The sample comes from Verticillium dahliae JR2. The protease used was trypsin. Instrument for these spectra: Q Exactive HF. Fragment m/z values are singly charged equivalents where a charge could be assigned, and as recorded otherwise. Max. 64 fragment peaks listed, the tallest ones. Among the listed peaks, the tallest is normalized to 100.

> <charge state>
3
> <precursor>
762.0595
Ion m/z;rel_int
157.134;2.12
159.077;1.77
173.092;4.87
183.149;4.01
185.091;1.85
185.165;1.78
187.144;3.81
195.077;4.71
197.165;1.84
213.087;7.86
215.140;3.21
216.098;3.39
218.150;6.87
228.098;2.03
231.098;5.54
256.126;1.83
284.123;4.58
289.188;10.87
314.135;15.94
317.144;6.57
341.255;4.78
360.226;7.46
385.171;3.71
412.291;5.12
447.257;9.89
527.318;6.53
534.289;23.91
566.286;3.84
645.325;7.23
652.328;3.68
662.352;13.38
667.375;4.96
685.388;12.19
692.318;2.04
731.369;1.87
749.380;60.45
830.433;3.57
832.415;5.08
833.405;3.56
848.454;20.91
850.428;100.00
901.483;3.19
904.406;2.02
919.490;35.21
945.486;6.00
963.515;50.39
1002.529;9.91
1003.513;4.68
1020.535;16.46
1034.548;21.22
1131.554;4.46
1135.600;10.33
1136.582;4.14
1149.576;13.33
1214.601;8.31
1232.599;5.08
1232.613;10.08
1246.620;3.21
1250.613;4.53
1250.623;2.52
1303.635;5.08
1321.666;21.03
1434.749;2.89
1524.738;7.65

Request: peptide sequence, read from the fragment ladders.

For precursor m/z 762.0595 and charge 3+: neutral mass 2283.157 Da.

y ions read from the C-terminal end; the starting point is water plus a proton (19.018):
y2 218.150: +199.132 = a gap that could be A + K
y3 289.188: +71.038 = A
y4 360.226: +71.038 = A
y5 447.257: +87.031 = S
y6 534.289: +87.032 = S
y7 662.352: +128.063 = Q
y8 749.380: +87.028 = S
y9 850.428: +101.048 = T
y10 963.515: +113.087 = L/I
y11 1034.548: +71.033 = A
y12 1135.600: +101.052 = T
Delta mass, final y ion to intact peptide (MH+): 1148.56 = unidentified residues

Stepping through the b ions from the N-terminus, beginning from a proton (1.007):
b? 341.255: +340.248 = unidentified residues
b? 412.291: +71.036 = A
b? 527.318: +115.027 = D
b? 685.388: +158.070 = a gap that could be A + S, or G + T
b? 848.454: +163.066 = Y
b? 919.490: +71.036 = A
b? 1020.535: +101.045 = T
b? 1149.576: +129.041 = E
b? 1250.623: +101.047 = T
b? 1321.666: +71.043 = A
b? 1434.749: +113.083 = L/I

Together the steps give <gap 340.248>AD<gap 158.070>YATETALTSQSSAA<gap 199.132>, with each open stretch written as its mass. Any L could be I.

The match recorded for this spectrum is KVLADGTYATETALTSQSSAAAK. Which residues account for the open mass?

340.248: KVL, 340.247 by calculation
158.070: GT, 158.069 by calculation
199.132: AK, 199.132 by calculation
Total: 2283.159 Da calculated, 2283.157 Da from the precursor.

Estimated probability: 99%
Peak identities:
y2 218.15
y3 289.19
y4 360.23
y5 447.26
y6 534.29
y7 662.35
y8 749.38
y9 850.43
y10 963.52
y11 1034.55
y12 1135.60
b3 341.26
b4 412.29
b5 527.32
b7 685.39
b8 848.45
b9 919.49
b10 1020.54
b11 1149.58
b12 1250.62
b13 1321.67
b14 1434.75
y7-NH3 645.33
y8-H2O 731.37
y9-H2O 832.42
y9-NH3 833.41
y13-H2O 1246.62
b7-H2O 667.38
b9-H2O 901.48
b10-H2O 1002.53
b10-NH3 1003.51
b11-H2O^2 566.29
b12-H2O 1232.61
b13-H2O^2 652.33
internal GT 159.08
internal AT 173.09
internal LT-CO 187.14
internal TE-H2O 213.09
internal LT 215.14
internal SQ 216.10
internal TE 231.10
internal TSQ 317.14